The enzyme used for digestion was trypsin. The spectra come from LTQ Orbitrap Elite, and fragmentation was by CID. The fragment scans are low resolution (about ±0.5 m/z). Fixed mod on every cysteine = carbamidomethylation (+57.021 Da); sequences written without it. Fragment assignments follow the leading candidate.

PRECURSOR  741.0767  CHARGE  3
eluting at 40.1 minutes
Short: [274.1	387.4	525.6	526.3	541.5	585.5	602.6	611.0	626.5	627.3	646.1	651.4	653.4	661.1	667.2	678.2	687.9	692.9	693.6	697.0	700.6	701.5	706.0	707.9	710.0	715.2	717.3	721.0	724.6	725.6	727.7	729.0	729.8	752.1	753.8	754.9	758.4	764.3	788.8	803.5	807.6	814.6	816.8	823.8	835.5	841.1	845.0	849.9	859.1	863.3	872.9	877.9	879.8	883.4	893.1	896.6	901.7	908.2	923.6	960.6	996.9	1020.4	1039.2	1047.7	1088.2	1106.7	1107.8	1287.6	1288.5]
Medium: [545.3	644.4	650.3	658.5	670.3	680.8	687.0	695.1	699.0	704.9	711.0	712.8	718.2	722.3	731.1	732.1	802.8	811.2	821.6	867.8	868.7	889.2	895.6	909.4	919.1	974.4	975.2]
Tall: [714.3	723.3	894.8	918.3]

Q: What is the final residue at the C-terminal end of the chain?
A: Lysine, i.e. K.

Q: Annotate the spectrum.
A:
y5 545.3
y6 +L 658.5
y7 +Y 821.6
y10 +GDI 1106.7
y12²⁺ +TL 661.1
y15²⁺ +DGK 811.2
y17²⁺ +TL 918.3
y19²⁺ +EL 1039.2
b3 +SGE 274.1
b13 1287.6
b9-H2O 883.4
b4 or b8²⁺ 387.4
y16²⁺ or b17²⁺ 867.8
b13+i 1288.5

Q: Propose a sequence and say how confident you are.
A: SGELTLDGKTLGDIYLGNVKK (0.99)

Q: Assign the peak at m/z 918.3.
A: m/z 918.3, ion y17²⁺, the last 17 residues (TLDGKTLGDIYLGNVKK), charge 2+.

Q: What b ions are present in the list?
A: b3 and b13.

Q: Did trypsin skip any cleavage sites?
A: 2, namely after K9 and K20.

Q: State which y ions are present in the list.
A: y5, y6, y7, y10, y12, y15, y17 and y19.